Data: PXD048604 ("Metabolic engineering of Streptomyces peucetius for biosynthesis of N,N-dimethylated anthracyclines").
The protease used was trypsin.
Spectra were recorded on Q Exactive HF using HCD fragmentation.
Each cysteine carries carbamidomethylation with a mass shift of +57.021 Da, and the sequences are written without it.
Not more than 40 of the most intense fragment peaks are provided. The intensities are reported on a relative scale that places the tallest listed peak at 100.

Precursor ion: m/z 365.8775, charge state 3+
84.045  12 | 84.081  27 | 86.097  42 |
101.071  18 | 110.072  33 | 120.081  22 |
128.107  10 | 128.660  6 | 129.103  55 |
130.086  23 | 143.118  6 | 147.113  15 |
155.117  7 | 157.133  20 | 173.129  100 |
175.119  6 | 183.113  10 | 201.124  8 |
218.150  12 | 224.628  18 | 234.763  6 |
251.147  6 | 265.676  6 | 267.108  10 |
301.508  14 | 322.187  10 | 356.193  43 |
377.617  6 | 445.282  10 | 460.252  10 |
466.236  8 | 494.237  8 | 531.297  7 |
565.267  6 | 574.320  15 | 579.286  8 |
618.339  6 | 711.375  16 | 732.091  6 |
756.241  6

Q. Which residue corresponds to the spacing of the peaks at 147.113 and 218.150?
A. A difference of 71.037 is observed; it matches alanine (A), residue mass 71.037.

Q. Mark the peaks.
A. 84.05 imm(E-H2O); 84.08 imm(K-NH3); 86.10 imm(L/I); 110.07 imm(H); 129.10 y1-H2O; 130.09 y1-NH3; 147.11 y1; 173.13 a2; 183.11 b2-H2O; 201.12 b2; 218.15 y2; 267.11 internal-HE; 322.19 internal-AIH; 356.19 y7 2+; 445.28 y5; 574.32 y6; 711.38 y7

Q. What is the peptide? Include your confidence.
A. TVAIHEAGVAK (confidence 99%)

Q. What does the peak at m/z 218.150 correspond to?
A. m/z 218.150 corresponds to y2, i.e. the last 2 residues (AK), charge 1+.